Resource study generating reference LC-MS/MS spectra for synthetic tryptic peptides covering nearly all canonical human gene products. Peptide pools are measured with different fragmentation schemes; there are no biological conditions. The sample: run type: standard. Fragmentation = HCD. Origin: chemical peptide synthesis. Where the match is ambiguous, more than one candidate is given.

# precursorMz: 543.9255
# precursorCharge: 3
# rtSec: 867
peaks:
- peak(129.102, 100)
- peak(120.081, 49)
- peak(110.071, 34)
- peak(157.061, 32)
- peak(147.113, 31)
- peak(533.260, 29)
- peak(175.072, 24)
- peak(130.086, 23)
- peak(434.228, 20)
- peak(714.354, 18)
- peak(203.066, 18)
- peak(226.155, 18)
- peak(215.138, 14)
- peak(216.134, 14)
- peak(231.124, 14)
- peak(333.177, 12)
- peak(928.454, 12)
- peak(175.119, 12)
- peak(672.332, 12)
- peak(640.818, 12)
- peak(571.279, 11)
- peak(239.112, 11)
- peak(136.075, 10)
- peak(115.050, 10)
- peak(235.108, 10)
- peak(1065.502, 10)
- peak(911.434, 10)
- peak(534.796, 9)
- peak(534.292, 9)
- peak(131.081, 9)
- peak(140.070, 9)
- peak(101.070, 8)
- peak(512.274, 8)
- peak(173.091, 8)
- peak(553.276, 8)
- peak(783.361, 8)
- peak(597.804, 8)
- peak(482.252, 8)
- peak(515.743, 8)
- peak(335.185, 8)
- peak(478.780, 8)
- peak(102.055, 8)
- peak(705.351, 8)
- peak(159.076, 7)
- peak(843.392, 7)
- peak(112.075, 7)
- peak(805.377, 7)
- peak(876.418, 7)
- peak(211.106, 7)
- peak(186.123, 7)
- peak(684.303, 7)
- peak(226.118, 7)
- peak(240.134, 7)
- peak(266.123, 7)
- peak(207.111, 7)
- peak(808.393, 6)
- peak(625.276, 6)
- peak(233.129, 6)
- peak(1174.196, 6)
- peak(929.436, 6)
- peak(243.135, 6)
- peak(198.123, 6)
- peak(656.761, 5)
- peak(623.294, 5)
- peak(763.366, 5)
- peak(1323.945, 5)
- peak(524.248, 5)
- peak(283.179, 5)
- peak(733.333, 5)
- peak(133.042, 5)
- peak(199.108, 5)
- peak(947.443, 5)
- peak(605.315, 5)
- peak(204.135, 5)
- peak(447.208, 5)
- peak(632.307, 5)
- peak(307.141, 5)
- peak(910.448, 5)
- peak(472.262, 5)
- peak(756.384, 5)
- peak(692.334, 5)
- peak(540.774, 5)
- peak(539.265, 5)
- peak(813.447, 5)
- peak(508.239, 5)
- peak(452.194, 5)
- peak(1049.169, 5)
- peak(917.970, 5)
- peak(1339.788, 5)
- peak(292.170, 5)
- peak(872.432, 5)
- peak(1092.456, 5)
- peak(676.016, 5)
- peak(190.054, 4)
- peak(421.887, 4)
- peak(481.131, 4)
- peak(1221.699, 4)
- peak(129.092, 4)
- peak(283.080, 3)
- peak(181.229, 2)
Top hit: SDFSKHQQTHTGEK
Probability: 0.99
Molecular formula: C68H104N22O25 | Theoretical neutral mass: 1628.7543 Da | Bond coverage: 9 of 13 | Precursor neutral mass: 1628.755 Da | Order taken from the database: S1-D2, S4-K5, G12-E13
What each peak is: 101.07: immonium Q, 102.06: immonium E, 110.07: immonium H, 120.08: immonium F, 129.10: y1-H2O, 130.09: y1-NH3, 147.11: y1, 175.07: a2, 203.07: b2, 333.18: y3, 434.23: y4, 524.25: y9-H2O++, 533.26: y9++, 553.28: y5-H2O, 571.28: y5, 632.31: y11-NH3++, 640.82: y11++, 672.33: y6, 684.30: b6-H2O, 705.35: y12-H2O++, 714.35: y12++, 733.33: b13-H2O++, 763.37: y13-NH3++, 783.36: y7-NH3, 910.45: y8-H2O, 911.43: y8-NH3, 928.45: y8, 1065.50: y9